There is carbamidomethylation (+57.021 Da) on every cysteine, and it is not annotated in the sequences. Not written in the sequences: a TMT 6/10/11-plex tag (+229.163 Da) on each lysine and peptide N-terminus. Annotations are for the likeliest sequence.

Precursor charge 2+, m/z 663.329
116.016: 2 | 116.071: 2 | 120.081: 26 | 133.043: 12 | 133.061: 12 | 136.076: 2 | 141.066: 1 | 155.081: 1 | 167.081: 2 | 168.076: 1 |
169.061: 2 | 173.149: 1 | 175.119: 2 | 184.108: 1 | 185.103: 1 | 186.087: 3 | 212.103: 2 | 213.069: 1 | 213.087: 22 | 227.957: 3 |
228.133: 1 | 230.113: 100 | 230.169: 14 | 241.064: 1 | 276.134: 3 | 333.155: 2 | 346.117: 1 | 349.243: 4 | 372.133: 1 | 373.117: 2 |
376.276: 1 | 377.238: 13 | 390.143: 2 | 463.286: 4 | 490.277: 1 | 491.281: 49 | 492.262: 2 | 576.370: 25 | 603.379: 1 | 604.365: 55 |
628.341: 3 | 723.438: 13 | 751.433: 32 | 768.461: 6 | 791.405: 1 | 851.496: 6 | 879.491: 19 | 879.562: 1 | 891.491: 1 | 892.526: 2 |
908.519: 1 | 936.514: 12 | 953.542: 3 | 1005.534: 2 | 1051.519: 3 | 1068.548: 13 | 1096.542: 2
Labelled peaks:
- 133.061: y1
- 230.113: y2
- 390.143: y3
- 377.238: b1
- 491.281: b2
- 604.365: b3
- 751.433: b4
- 879.491: b5
- 936.514: b6
- 1096.542: b7
- 212.103: y2-18
- 213.087: y2-17
- 372.133: y3-18
- 373.117: y3-17
- 349.243: a1
- 463.286: a2
- 576.370: a3
- 723.438: a4
- 851.496: a5
- 908.519: a6
- 1068.548: a7
- 186.087: int QG
- 228.133: int NL
- 276.134: int FQ
- 333.155: int FQG
- 346.117: int QGC
- 120.081: imm. F
- 133.043: imm. C(cam)
- 230.169: tag ion
Suggested sequence: FNLFQGCPN
Est. probability: 99%
Modifications: only the fixed ones
Chemical formula: C57[13C]4H89N14[15N]O16S
Cleavages seen: 8 of 8
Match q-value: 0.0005
Observed mass: 1324.643 Da
Termini: one end was not made by the enzyme

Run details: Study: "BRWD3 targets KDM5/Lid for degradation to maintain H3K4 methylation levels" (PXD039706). The sample under study is from Drosophila melanogaster. Sample details: material: embryos; time: 18-24 h after egg laying; extract: anti-HA immunoprecipitation; mixed conditions: BRWD3-HA IP and Oregon-R control IP, 3 replicates each. Digested with trypsin. Tandem mass spectra were obtained on Orbitrap Fusion by means of HCD fragmentation.